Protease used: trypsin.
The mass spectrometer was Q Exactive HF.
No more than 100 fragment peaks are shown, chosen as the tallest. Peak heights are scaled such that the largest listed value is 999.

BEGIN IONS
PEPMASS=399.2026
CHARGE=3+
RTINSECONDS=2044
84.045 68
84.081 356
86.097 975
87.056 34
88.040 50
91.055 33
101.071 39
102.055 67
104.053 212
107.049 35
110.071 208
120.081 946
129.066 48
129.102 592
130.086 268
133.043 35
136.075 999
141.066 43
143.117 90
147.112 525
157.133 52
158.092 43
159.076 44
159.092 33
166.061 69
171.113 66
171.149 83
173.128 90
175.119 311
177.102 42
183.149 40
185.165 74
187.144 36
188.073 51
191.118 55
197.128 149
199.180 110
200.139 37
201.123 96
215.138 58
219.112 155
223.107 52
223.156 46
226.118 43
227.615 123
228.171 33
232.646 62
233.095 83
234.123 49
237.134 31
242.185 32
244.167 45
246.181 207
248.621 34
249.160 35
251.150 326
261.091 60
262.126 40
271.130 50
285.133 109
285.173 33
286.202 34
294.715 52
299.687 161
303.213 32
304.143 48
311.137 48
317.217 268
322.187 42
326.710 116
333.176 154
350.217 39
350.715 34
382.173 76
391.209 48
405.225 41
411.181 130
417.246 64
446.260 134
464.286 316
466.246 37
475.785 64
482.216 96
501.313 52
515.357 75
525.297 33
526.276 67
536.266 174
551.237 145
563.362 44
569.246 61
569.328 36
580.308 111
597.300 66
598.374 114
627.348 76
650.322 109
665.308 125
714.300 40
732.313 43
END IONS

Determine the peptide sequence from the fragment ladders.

The neutral mass of the precursor (m/z 399.2026, 3+) is 1194.586 Da.

In the y series, reading runs from the C-terminus and begins at water plus a proton (19.018):
y1 147.112: +128.094 = K
y2 246.181: +99.069 = V
y3 317.217: +71.036 = A
y4 464.286: +147.069 = F
y5 627.348: +163.062 = Y
Between the last y ion and the whole peptide (MH+): 568.25 = residues not identified by this step

b ions read from the N-terminal end; the starting point is a proton (1.007):
b2 251.150: +250.143 = a gap that may be H + L/I (this step gives no order)
b3 411.181: +160.031 = C(+57.02)
b4 482.216: +71.035 = A
b5 569.246: +87.030 = S
b6 732.313: +163.067 = Y

Together the steps give <gap 250.143>C[Carbamidomethyl]ASYFAVK, with each open stretch written as its mass.

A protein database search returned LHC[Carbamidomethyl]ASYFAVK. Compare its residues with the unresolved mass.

The gap of 250.143 is LH, calculated 250.143.
Peptide mass: 1194.586 Da (calculated).

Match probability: 99%
Peak annotations:
147.112: y1
246.181: y2
317.217: y3
464.286: y4
232.646: y4++
627.348: y5
251.150: b2
411.181: b3
482.216: b4
569.246: b5
732.313: b6
129.102: y1-H2O
130.086: y1-NH3
228.171: y2-H2O
551.237: b5-H2O
714.300: b6-H2O
223.156: a2
141.066: internal AS-H2O
143.117: internal AV-CO
159.076: internal AS
171.113: internal AV
191.118: internal FA-CO
219.112: internal FA
311.137: internal YF
382.173: internal YFA
84.081: Imm-K-NH3
86.097: Imm-L/I
110.071: Imm-H
120.081: Imm-F
133.043: Imm-C(cam)
136.075: Imm-Y